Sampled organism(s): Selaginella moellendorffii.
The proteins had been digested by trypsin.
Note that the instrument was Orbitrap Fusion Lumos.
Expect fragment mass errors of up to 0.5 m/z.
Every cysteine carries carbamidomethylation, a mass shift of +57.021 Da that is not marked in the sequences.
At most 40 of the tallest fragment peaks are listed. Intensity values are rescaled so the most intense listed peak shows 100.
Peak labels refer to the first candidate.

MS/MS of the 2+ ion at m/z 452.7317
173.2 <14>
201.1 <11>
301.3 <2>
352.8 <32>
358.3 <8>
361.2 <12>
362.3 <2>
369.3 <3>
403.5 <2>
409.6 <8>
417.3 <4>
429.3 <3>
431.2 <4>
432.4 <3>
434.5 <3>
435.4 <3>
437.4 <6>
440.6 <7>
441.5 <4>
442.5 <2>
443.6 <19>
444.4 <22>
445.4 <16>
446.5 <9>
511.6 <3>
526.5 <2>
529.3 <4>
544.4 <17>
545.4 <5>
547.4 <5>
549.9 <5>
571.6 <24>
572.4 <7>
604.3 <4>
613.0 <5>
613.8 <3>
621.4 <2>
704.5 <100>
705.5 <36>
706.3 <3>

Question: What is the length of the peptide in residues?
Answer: A total of 9 residues.

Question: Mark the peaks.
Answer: 301.3 (y3), 358.3 (y4), 544.4 (y6), 704.5 (y7), 352.8 (y7++), 201.1 (b2), 361.2 (b3), 547.4 (b5), 604.3 (b6), 526.5 (y6-H2O), 529.3 (b5-H2O), 173.2 (a2), 443.6 (parent-H2O++), 362.3 (b3 M+1), 545.4 (y6 M+1), 705.5 (y7 M+1)

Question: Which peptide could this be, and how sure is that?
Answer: SICVSGPGK (prob. 99%)

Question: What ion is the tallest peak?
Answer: The m/z 704.5 peak is y7, meaning the last 7 residues (CVSGPGK), charge 1+.

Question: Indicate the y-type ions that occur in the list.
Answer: y3, y4, y6 and y7.

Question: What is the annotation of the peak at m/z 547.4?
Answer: Peak m/z 547.4 -> b5: the first 5 residues (SICVS), charge 1+.

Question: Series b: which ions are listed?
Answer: b2, b3, b5 and b6.